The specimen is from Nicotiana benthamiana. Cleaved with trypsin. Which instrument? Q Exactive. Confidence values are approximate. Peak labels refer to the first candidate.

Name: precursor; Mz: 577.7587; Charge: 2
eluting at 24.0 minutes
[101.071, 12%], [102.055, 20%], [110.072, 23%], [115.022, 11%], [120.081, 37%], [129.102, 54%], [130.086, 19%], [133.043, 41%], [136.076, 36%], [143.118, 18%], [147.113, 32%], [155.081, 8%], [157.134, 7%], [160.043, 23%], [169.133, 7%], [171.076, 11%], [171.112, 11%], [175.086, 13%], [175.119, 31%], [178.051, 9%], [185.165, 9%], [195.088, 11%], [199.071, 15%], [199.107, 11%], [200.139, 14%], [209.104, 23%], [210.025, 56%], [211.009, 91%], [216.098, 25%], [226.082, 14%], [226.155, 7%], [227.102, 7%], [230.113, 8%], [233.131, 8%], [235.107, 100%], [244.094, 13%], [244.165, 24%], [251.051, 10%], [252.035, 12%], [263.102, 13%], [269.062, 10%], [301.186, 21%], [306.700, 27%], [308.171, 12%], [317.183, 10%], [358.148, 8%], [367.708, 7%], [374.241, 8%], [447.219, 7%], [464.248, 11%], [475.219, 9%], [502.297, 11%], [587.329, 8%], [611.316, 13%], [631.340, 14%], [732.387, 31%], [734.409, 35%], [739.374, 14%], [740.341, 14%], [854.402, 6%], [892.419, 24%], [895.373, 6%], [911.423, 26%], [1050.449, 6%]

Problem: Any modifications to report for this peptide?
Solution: No modification to report.

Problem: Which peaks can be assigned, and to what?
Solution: y1 +K 147.11; y2 +P 244.17; y3 +G 301.19; y4 +Y 464.25; y5 +F 611.32; y7 +GA 739.37; y8 +D 854.40; y9 +G 911.42; b2 +NE 244.09; y1-H2O 129.10; y1-NH3 130.09; y2-H2O 226.16; y4-NH3 447.22; b2-H2O 226.08; a2 216.10; imm. E 102.06; imm. F 120.08; imm. Y 136.08

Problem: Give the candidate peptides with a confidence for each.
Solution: NEGDGAFYGPK
Estimated probability: 99%